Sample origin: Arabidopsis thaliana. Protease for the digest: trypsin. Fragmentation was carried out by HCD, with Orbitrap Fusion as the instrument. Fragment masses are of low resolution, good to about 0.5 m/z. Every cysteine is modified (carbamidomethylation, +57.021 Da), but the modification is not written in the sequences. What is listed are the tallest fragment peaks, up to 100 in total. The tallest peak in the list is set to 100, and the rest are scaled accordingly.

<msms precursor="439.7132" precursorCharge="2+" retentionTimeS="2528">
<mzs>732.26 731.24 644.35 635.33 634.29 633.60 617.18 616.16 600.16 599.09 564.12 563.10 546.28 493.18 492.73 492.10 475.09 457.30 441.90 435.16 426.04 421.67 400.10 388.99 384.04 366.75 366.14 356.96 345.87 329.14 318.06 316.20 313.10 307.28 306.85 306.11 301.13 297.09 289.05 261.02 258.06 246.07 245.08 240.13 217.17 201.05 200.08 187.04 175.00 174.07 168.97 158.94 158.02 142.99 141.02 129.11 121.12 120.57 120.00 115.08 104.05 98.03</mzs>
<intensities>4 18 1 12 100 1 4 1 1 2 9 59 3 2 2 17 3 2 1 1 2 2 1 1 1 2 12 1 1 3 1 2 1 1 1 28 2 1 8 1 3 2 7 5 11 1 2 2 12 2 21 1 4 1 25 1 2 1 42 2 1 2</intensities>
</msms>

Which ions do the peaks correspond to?
175.00 [y1]; 306.11 [y2]; 492.10 [y4]; 563.10 [y5]; 634.29 [y6]; 731.24 [y7]; 366.14 [y7++]; 245.08 [b2]; 158.02 [y1-NH3]; 289.05 [y2-NH3]; 475.09 [y4-NH3]; 546.28 [y5-NH3]; 617.18 [y6-NH3]; 217.17 [a2]; 564.12 [y5 isotope]; 635.33 [y6 isotope]; 732.26 [y7 isotope]

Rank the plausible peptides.
FPAAGEMR
Posterior probability: 99%
Could also be: -

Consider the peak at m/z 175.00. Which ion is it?
Assignment for m/z 175.00: y1, i.e. the last residue (R), charge 1+.